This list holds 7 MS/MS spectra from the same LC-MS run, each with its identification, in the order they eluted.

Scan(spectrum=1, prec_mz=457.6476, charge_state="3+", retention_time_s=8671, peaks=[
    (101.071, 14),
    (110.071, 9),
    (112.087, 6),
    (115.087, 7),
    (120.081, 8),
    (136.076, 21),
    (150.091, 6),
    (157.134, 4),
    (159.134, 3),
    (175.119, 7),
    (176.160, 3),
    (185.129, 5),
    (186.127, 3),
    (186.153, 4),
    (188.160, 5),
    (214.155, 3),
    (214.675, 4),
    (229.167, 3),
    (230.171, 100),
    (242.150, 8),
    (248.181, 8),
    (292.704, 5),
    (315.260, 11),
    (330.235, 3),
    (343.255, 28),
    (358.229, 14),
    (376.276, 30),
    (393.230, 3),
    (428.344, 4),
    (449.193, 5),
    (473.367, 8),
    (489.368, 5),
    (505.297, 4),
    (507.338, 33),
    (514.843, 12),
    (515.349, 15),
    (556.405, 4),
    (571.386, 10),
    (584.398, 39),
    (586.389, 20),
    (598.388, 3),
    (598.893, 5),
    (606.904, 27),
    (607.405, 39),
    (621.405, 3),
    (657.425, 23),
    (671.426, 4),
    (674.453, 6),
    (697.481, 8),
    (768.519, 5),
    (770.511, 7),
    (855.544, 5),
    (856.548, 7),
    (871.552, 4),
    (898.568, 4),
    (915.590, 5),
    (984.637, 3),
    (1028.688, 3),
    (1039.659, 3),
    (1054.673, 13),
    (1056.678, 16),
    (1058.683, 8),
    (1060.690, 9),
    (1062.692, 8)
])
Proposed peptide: [TMT6plex]-LIQIAARK[TMT6plex] 0.99
Assigned peaks:
- immonium Q, 101.071
- immonium R-17, 112.087
- intact tag, 230.171
- a1, 315.260
- b1, 343.255
- y1, 376.276
- a2, 428.344
- y7^2, 514.843
- y2-17, 515.349
- a3, 556.405
- b3, 584.398
- y3-17, 586.389
- y4-17, 657.425
- y4, 674.453
- b4, 697.481
- b5, 768.519
- y5-17, 770.511
- y6-17, 898.568
- y6, 915.590
- y7, 1028.688

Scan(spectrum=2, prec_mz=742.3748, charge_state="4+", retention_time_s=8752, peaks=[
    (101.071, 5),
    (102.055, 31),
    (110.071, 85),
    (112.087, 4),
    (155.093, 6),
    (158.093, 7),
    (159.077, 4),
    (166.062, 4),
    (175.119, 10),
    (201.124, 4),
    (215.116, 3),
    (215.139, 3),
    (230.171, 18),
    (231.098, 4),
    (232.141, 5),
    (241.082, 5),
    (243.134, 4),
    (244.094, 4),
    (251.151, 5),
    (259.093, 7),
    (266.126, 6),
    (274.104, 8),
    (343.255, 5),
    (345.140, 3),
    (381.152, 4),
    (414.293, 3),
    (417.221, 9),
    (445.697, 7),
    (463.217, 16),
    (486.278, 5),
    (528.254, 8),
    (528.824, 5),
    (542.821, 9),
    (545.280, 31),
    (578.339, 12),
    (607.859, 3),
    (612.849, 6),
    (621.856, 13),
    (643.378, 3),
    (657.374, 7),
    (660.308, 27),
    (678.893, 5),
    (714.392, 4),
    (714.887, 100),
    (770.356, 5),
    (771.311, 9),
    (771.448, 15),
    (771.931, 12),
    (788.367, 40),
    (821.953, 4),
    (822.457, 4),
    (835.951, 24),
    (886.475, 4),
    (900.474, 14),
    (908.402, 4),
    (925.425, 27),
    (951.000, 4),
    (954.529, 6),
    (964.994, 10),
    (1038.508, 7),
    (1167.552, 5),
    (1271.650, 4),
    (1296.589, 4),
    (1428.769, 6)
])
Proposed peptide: [TMT6plex]-LANRESALASADLEEELHQDQGQGR 0.99
Assigned peaks:
- immonium Q, 101.071
- immonium E, 102.055
- immonium H, 110.071
- immonium R-17, 112.087
- y1-17, 158.093
- internal-SA, 159.077
- y1, 175.119
- y2-17, 215.116
- internal-LE-28, 215.139
- intact tag, 230.171
- internal-EE-28, 231.098
- y2, 232.141
- internal-EE-18, 241.082
- internal-LE, 243.134
- internal-QD, 244.094
- internal-LH, 251.151
- internal-EE, 259.093
- internal-HQ, 266.126
- internal-SAD, 274.104
- b1, 343.255
- internal-ASAD, 345.140
- internal-HQD, 381.152
- b2, 414.293
- y4, 417.221
- y8^2, 463.217
- b7^2, 486.278
- y5-17, 528.254
- b8^2, 542.821
- y5, 545.280
- b9^2, 578.339
- b10-18^2, 612.849
- b10^2, 621.856
- b11^2, 657.374
- y6, 660.308
- b12^2, 714.887
- y7-18, 770.356
- y7, 788.367
- b14^2, 835.951
- b15^2, 900.474
- y8-17, 908.402
- y8, 925.425
- b7-17, 954.529
- b16^2, 964.994
- y9, 1038.508
- y10, 1167.552
- y11, 1296.589
- b12, 1428.769

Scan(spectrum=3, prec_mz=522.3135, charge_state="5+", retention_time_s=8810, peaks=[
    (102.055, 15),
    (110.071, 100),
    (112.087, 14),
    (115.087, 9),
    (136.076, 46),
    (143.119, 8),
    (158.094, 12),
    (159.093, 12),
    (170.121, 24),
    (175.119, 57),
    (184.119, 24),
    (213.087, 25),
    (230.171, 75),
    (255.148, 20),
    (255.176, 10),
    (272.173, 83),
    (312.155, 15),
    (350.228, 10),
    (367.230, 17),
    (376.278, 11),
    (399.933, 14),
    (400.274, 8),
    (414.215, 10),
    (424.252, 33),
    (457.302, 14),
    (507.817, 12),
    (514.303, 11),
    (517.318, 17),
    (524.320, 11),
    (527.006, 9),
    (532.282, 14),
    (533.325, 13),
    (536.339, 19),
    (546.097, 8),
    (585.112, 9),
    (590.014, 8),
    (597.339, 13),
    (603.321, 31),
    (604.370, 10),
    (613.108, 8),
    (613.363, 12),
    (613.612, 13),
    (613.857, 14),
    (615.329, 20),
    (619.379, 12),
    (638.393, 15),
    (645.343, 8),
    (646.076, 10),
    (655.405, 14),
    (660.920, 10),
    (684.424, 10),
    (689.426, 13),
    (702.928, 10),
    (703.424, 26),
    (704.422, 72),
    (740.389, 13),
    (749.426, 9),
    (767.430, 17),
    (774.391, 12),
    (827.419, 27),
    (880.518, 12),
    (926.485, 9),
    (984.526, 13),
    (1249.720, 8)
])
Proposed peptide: [TMT6plex]-RGNGLIK[TMT6plex]VNGRPLEMIEPR 0.90
Assigned peaks:
- immonium E, 102.055
- immonium R-17, 112.087
- y1-17, 158.094
- y1, 175.119
- intact tag, 230.171
- y2-17, 255.148
- y2, 272.173
- b7^3, 399.933
- y4, 514.303
- y13^3, 590.014
- b4-17, 597.339
- y5, 645.343
- y6, 774.391
- y8, 984.526

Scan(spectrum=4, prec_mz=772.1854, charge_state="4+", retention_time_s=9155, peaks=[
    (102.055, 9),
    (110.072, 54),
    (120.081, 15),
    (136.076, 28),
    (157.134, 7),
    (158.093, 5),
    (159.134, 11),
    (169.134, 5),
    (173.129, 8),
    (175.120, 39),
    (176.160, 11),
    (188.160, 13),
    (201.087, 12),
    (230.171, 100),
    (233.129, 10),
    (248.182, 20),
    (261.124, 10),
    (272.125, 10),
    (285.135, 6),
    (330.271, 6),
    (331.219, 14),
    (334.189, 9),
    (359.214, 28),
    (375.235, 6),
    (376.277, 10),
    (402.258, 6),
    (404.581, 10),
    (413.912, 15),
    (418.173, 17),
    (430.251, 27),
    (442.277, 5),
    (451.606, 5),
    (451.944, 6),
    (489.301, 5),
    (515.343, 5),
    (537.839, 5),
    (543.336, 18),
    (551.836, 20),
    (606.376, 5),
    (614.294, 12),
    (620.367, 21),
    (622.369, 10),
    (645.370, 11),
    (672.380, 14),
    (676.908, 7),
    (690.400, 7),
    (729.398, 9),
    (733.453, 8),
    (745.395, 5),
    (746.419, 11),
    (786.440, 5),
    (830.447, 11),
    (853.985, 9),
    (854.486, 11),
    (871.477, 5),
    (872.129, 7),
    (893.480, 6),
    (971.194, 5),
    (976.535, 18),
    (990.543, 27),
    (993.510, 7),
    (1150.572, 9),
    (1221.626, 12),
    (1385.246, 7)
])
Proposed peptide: [TMT6plex]-EAIEGTYIDK[TMT6plex]K[TMT6plex]C[Carbamidomethyl]PFTGNVSIR 0.90
Assigned peaks:
- immonium E, 102.055
- immonium F, 120.081
- immonium Y, 136.076
- y1-17, 158.093
- y1, 175.120
- intact tag, 230.171
- a1, 331.219
- b1, 359.214
- y3, 375.235
- a2, 402.258
- b2, 430.251
- a3, 515.343
- b3, 543.336
- y12^3, 622.369
- y6, 645.370
- b4, 672.380
- b5, 729.398
- y7, 746.419
- y16^3, 786.440
- b6, 830.447
- b17^3, 871.477
- y8, 893.480
- b20^3, 971.194
- y9, 990.543
- b7, 993.510
- y10, 1150.572
- b9, 1221.626

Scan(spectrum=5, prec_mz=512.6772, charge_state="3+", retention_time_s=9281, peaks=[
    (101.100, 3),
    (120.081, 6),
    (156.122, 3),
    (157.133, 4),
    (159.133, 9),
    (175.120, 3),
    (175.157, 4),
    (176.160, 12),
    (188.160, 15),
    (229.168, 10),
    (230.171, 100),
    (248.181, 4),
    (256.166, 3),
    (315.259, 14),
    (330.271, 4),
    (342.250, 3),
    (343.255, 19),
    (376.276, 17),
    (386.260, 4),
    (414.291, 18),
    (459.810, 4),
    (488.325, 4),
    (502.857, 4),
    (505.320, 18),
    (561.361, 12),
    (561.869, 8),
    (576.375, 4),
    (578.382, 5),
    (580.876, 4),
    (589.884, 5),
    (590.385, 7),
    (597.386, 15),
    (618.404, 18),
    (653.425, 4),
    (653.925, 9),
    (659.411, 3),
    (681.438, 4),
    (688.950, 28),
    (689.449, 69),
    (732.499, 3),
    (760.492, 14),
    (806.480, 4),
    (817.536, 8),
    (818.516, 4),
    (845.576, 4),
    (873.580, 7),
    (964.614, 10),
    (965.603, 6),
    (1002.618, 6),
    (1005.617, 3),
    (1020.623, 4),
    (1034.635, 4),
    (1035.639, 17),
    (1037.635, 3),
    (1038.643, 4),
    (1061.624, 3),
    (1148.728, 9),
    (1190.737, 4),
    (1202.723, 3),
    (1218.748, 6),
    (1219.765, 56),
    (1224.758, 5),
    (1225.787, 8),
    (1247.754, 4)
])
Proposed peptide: [TMT6plex]-LAFK[TMT6plex]LEK[TMT6plex] 0.99
Assigned peaks:
- immonium F, 120.081
- intact tag, 230.171
- a1, 315.259
- b1, 343.255
- y1, 376.276
- b2, 414.291
- b4^2, 459.810
- y2, 505.320
- b3, 561.361
- y5^2, 561.869
- internal-AFK[TMT6plex], 576.375
- b6^2, 580.876
- y6^2, 597.386
- y3, 618.404

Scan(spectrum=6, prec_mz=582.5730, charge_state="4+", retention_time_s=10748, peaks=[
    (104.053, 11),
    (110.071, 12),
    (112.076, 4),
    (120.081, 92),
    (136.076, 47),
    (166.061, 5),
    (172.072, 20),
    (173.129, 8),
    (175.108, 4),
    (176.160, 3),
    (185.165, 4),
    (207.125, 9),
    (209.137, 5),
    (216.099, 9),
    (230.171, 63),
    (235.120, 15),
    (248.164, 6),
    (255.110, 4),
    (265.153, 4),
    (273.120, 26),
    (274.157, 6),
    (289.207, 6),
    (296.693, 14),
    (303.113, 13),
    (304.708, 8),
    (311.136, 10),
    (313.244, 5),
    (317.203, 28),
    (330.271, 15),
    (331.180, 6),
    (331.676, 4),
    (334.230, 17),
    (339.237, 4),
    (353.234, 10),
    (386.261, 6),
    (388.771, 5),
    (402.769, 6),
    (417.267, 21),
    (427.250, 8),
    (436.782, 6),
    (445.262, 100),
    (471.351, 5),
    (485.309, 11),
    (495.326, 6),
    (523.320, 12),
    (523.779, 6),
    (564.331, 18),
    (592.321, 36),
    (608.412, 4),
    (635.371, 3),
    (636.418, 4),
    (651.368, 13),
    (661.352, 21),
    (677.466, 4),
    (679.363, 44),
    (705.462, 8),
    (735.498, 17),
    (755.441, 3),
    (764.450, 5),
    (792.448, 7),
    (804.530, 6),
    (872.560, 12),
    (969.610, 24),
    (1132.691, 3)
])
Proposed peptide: [TMT6plex]-SQFSLTNGMYPHK[TMT6plex]LVF 0.99
Assigned peaks:
- immonium M, 104.053
- immonium H, 110.071
- immonium F, 120.081
- immonium Y, 136.076
- internal-NG, 172.072
- internal-PH-28, 207.125
- internal-TN, 216.099
- intact tag, 230.171
- internal-PH, 235.120
- internal-TNG-18, 255.110
- y2, 265.153
- internal-TNG, 273.120
- a1, 289.207
- internal-NGM, 303.113
- b1, 317.203
- a2, 417.267
- b2-18, 427.250
- y5^2, 436.782
- b2, 445.262
- internal-K[TMT6plex]L, 471.351
- y6^2, 485.309
- internal-HK[TMT6plex], 495.326
- a3, 564.331
- internal-HK[TMT6plex]L, 608.412
- a4, 651.368
- b4-18, 661.352
- b4, 679.363
- internal-PHK[TMT6plex]L, 705.462
- y4, 735.498
- internal-YPHK[TMT6plex], 755.441
- a5, 764.450
- b5, 792.448
- internal-PHK[TMT6plex]LV, 804.530
- y5, 872.560
- y6, 969.610

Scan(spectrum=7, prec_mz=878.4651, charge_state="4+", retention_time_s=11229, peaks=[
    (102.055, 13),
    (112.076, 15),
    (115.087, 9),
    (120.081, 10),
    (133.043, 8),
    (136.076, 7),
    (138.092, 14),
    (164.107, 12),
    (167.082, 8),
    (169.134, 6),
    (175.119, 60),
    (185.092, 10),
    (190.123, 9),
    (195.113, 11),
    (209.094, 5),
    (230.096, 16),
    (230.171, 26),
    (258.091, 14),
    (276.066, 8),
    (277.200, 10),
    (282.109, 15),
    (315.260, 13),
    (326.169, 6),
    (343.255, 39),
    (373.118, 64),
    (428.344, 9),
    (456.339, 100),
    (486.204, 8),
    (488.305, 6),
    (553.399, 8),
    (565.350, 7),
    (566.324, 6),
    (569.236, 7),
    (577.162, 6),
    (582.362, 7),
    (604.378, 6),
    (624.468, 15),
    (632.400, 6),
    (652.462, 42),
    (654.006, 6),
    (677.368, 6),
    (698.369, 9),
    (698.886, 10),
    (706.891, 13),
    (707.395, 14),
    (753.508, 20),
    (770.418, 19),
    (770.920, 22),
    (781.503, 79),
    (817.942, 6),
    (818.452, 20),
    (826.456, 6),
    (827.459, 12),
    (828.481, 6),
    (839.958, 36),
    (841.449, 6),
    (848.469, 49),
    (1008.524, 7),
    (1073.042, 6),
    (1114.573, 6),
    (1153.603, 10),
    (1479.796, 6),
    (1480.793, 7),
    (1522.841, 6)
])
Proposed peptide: [TMT6plex]-LLPVEPC[Carbamidomethyl]DLTEGFDPSVPPRTPQEYLRR 0.90
Assigned peaks:
- immonium E, 102.055
- immonium F, 120.081
- immonium C(cam), 133.043
- immonium Y, 136.076
- internal-PS-18, 167.082
- y1, 175.119
- internal-PS, 185.092
- internal-PP, 195.113
- internal-PC[Carbamidomethyl]-28, 230.096
- intact tag, 230.171
- internal-PC[Carbamidomethyl], 258.091
- internal-C[Carbamidomethyl]D, 276.066
- a1, 315.260
- internal-PVE, 326.169
- b1, 343.255
- internal-PC[Carbamidomethyl]D, 373.118
- a2, 428.344
- b2, 456.339
- internal-VEPC[Carbamidomethyl], 486.204
- a4, 624.468
- b4, 652.462
- y11^2, 706.891
- y11^2 iso1, 707.395
- a5, 753.508
- b5, 781.503
- y14-17^2, 839.958
- y14^2, 848.469

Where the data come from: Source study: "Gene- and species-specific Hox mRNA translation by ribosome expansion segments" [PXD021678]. The sample analysed here came from Mus musculus. Sample details: strain: C3H/10T1/2; material: cell lysate; extract: 4xS1m aptamer RNA pulldown, RNase A eluate. Enzyme used for proteolysis: trypsin. Fragmentation: HCD; instrument: LTQ Orbitrap Elite.